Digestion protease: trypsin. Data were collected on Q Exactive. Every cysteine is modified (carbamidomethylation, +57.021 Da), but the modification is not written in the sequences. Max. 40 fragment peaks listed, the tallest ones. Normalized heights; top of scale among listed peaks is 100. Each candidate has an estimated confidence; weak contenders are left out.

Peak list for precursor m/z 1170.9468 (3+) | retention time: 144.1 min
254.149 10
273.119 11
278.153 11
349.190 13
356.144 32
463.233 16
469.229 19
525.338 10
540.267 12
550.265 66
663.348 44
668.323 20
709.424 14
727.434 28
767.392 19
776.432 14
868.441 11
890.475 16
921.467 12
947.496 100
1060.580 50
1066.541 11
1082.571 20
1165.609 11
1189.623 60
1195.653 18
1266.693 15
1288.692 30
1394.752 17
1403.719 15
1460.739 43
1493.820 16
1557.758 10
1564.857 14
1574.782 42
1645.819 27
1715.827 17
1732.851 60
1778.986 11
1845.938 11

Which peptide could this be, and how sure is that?
LSKPVTTPEEIAQVATISANGDVEIGNIISNAMK
Posterior probability: 99%

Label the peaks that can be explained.
y2 at 278.153 | y3 at 349.190 | y4 at 463.233 | y5 at 550.265 | y6 at 663.348 | y7 at 776.432 | y8 at 890.475 | y9 at 947.496 | y10 at 1060.580 | y11 at 1189.623 | y12 at 1288.692 | y13 at 1403.719 | y14 at 1460.739 | y15 at 1574.782 | y16 at 1645.819 | y17 at 1732.851 | y18 at 1845.938 | b5 at 525.338 | b7 at 727.434 | b10 at 1082.571 | b11 at 1195.653 | b12 at 1266.693 | b13 at 1394.752 | b14 at 1493.820 | b15 at 1564.857 | b17 at 1778.986 | y15-NH3 at 1557.758 | y17-NH3 at 1715.827 | b7-H2O at 709.424 | internal SAN at 273.119 | internal PEE at 356.144 | internal PEEI at 469.229 | internal PEEIA at 540.267 | internal PEEIAQ at 668.323

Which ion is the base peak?
The peak at m/z 947.496 is y9: the last 9 residues (GNIISNAMK), charge 1+.

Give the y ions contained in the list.
y2, y3, y4, y5, y6, y7, y8, y9, y10, y11, y12, y13, y14, y15, y16, y17 and y18.

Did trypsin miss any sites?
None present.